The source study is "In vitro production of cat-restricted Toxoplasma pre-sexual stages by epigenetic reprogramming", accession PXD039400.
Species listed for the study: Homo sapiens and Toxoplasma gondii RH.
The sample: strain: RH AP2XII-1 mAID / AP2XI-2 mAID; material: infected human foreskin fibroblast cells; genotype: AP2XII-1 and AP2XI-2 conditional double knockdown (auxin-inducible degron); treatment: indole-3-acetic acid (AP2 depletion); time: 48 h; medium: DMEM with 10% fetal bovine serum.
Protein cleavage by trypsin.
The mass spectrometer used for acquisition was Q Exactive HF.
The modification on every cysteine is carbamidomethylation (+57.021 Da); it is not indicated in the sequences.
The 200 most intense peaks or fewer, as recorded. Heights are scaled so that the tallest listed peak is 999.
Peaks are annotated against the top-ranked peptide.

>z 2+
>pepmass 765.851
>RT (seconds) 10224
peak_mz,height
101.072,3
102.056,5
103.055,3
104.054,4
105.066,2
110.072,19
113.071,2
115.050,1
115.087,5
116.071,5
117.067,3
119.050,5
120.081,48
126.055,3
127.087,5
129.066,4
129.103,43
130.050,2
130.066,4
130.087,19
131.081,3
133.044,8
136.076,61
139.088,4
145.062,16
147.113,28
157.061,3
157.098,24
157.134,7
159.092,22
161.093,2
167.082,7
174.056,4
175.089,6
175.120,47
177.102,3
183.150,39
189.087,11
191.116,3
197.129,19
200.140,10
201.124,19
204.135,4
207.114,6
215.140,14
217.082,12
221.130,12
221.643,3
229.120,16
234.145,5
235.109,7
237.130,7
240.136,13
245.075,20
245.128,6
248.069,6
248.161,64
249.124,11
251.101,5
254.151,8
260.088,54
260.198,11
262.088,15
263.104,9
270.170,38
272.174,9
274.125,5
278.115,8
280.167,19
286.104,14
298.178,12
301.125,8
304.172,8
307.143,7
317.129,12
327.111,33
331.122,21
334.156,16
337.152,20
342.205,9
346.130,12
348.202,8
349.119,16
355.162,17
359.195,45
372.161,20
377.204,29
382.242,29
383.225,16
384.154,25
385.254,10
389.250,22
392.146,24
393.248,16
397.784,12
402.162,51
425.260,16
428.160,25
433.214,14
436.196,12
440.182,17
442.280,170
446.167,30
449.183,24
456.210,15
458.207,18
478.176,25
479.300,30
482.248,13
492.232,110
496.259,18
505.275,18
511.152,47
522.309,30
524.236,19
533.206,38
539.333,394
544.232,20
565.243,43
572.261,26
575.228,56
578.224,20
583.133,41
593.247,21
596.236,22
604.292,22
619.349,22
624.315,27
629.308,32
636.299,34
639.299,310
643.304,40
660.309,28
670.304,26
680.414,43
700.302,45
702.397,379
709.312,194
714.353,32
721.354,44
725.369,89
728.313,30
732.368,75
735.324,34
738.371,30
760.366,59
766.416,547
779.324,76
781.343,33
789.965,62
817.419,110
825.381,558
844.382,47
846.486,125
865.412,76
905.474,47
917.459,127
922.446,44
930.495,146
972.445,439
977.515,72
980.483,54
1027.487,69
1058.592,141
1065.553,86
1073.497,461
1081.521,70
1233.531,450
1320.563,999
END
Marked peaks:
- y1+ +K, 147.113
- y2+ +T, 248.161
- y3+ +E, 377.204
- y4+ +D, 492.232
- y5+ +F, 639.299
- y6+ +W, 825.381
- y7+ +F, 972.445
- y8+ +T, 1073.497
- y9+ +C, 1233.531
- y10+ +S, 1320.563
- y11++ +P, 709.312
- b3+ +LPS, 298.178
- b4+ +C, 458.207
- y1-H2O+, 129.103
- y1-NH3+, 130.087
- y3-H2O+, 359.195
- y11-H2O++, 700.302
- b3-H2O+, 280.167
- a2+, 183.150
- int. TF-CO, 221.130
- int. FD-CO, 235.109
- int. SC, 248.069
- int. TF, 249.124
- int. CT, 262.088
- int. FD, 263.104
- int. FW, 334.156
- int. SCT, 349.119
- int. FDE, 392.146
- int. WFD, 449.183
- int. WFDE, 578.224
- int. PSCTFW, 779.324
- immonium E, 102.056
- immonium F, 120.081
- immonium C(cam), 133.044
- immonium W, 159.092
Proposed peptide: LPSCTFWFDETK (99%)
Modifications: only the fixed ones; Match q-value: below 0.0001; From protein: SWI/SNF complex subunit SWI3 (BN1205_033990, B9QG90); Organism: Toxoplasma gondii; Order taken from the database: none